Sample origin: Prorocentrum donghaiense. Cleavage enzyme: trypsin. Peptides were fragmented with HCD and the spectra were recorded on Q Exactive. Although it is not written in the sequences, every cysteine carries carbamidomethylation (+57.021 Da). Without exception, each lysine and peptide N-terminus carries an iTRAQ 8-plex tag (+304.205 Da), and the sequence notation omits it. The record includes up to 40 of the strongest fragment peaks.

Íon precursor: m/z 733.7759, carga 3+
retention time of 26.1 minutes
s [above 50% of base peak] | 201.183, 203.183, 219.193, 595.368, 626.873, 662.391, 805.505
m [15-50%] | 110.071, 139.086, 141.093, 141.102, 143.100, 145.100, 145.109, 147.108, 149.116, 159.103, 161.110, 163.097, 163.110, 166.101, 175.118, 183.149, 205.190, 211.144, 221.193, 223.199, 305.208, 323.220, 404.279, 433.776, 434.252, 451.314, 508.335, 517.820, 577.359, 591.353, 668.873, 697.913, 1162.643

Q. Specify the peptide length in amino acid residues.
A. 13 amino acid residues.

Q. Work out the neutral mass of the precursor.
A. That works out to 2198.306 Da: (m/z − 1.00728) × 3.

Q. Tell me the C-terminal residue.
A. Lysine (K)

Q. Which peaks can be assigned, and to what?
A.
451.314: y1
508.335: y2
595.368: y3
805.505: y5
434.252: b1
433.776: b2++
517.820: b4++
591.353: b5++
626.873: b6++
662.391: b7++
697.913: b8++
577.359: y3-H2O
305.208: intact tag

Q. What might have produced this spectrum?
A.
* EKPAFAAAPISGK | 0.99

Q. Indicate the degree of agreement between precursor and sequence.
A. -6.0 ppm, based on a calculated m/z of 733.7803.

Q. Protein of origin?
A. D-isomer specific 2-hydroxyacid dehydrogenase NAD-binding domain-containing protein (PCOR1329_LOCUS80865, A0ABN9XXY3, Prorocentrum cordatum), residues 205 to 217.

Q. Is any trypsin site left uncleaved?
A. No.